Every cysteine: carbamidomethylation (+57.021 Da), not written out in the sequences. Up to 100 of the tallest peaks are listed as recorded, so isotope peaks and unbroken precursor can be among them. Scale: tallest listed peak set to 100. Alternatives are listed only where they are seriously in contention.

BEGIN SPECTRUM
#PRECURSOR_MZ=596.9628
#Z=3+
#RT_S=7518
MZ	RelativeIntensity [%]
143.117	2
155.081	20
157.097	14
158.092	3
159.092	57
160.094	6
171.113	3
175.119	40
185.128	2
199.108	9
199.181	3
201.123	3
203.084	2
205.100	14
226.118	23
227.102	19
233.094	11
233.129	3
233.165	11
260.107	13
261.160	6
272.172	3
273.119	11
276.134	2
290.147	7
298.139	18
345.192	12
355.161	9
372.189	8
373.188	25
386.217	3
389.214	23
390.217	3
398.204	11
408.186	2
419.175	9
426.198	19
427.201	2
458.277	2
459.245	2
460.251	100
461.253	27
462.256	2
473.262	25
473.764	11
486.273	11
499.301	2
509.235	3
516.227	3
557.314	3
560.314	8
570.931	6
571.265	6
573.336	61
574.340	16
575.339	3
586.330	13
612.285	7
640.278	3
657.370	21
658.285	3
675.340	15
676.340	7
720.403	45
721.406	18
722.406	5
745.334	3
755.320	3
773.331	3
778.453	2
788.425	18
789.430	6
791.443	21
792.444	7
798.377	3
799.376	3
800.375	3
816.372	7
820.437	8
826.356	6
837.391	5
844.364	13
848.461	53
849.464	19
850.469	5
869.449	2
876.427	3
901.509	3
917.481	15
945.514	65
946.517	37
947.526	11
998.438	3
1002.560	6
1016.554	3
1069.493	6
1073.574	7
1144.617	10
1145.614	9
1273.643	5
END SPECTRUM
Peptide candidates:
* TMWPEAGAPGAFIAVDR (confidence 99%)
Modified residues: none | Chemical formula: C81H121N21O23S | Theoretical neutral mass: 1787.8665 Da | Precursor error: +0.0 ppm | Observed mass: 1787.867 Da | Order not shown by the fragments: T1-M2
Matched peaks: 460.251 [y4]; 945.514 [y9]; 573.336 [y5]; 159.092 [immonium W]; 848.461 [y8]; 720.403 [y6]; 175.119 [y1]; 946.517 [y9 isotope]; 461.253 [y4 isotope]; 473.262 [y9^2]; 373.188 [int PGAF]; 389.214 [y3]; 226.118 [int GAP]; 791.443 [y7]; 155.081 [int PG]; 227.102 [int PE]; 849.464 [y8 isotope]; 426.198 [int PEAGA]; 298.139 [int PEA]; 721.406 [y6 isotope]; 574.340 [y5 isotope]; 205.100 [a2]; 844.364 [b8]; 473.764 [y9^2 isotope]; 273.119 [y2-NH3]; 947.526 [y9 2nd isotope]; 233.165 [int FI-CO]; 486.273 [int PGAFI]; 233.094 [b2]; 1144.617 [y12]; 355.161 [int PEAG]; 419.175 [b3]; 199.108 [int PE-CO]; 1145.614 [y12 isotope]; 372.189 [y3-NH3]; 792.444 [y7 isotope]; 1073.574 [y11]; 816.372 [a8]; 290.147 [y2]; 261.160 [int FI]; 160.094 [immonium W isotope]; 826.356 [b8-H2O]; 722.406 [y6 2nd isotope]; 850.469 [y8 2nd isotope]; 1273.643 [y13]; 158.092 [y1-NH3]; 773.331 [b7]; 575.339 [y5 2nd isotope]; 390.217 [y3 isotope]; 171.113 [int AV]; 745.334 [a7]; 516.227 [b4]; 998.438 [b10]; 755.320 [b7-H2O]; 1016.554 [y10]; 276.134 [int GAF]; 427.201 [int PEAGA isotope]; 185.128 [int IA]; 462.256 [y4 2nd isotope]; 143.117 [int AV-CO]

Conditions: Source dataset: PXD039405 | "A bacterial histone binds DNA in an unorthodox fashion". Sample conditions: organism: Bdellovibrio bacteriovorus; material: cells; extract: whole cell extract; method: Q Exactive, HCD, 120 min gradient. The peptides result from digestion with trypsin. Peptide fragmentation: HCD.